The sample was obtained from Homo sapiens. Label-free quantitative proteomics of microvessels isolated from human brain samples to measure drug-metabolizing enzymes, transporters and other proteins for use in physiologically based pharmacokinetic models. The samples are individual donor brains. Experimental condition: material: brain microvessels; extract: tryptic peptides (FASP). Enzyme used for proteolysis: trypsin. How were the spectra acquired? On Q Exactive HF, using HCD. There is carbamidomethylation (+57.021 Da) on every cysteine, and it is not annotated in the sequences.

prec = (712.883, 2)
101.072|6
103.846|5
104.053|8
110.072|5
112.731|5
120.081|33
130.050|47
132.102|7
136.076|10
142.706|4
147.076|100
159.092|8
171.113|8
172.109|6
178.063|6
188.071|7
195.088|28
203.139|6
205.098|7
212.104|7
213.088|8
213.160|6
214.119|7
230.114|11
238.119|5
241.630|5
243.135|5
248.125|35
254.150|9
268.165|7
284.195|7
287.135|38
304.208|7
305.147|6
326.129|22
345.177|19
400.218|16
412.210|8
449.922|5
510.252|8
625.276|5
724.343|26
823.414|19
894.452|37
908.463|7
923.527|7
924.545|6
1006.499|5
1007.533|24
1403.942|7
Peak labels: 147.08 [y1]; 130.05 [y1-17]; 287.14 [y3-18]; 894.45 [b9]; 248.13 [y2]; 195.09 [b2]; 724.34 [b7]; 1007.53 [b10]; 326.13 [b3]; 823.41 [b8]; 400.22 [y4-18]; 230.11 [y2-18]; 412.21 [b8^2]; 104.05 [imm. M]; 171.11 [int(VA)]; 510.25 [b5]; 284.20 [int(VAI)]; 101.07 [imm. Q]; 305.15 [y3]; 625.28 [b6]; 110.07 [imm. H]
Peptide call: GHMLADVVAIIGTQ, probability 99%
Mods: none; Formula: C62H105N17O19S; Share of listed intensity explained: 67%; Bonds covered: 11 of 13; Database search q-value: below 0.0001; Protein: NADH dehydrogenase [ubiquinone] iron-sulfur protein 2, mitochondrial (NDUFS2, O75306); Taxon: Homo sapiens; Measured neutral mass: 1423.751 Da